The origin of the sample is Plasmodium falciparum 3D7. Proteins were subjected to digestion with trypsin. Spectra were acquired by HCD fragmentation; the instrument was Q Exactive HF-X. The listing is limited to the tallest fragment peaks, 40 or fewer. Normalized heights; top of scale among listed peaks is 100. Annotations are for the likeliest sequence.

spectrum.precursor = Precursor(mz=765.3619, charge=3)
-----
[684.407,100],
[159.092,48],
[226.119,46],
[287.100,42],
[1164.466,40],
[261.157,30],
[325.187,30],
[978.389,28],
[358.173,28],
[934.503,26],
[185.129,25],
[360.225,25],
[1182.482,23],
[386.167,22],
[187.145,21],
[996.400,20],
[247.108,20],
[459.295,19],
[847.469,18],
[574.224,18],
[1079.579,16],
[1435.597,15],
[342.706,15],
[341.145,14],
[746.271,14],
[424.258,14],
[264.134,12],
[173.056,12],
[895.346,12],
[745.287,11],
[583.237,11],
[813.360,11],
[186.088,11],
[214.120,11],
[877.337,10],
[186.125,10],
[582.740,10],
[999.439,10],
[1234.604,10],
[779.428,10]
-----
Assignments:
mz,ion
261.157,y2
360.225,y3
459.295,y4
684.407,y6
342.706,y6++
847.469,y7
934.503,y8
1234.604,y11
173.056,b2
287.100,b3
386.167,b4
358.173,a4
325.187,internal PQV
424.258,internal PQVV
Rank 1: GDNVFDGQINGNESYPQVVNK - 99%
Elemental formula: C98H148N28O36; Calculated mass: 2293.0611 Da; Precursor mass error: +1.2 ppm; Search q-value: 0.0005; From protein: Inner membrane complex protein 1g, putative (PF3D7_0525800, Q8I3K7); Residues: 13-33; Neutral mass: 2293.064 Da; Order not fixed by the main ion series: G1-D2, F5-N10, G11-E13, P16-Q17, N20-K21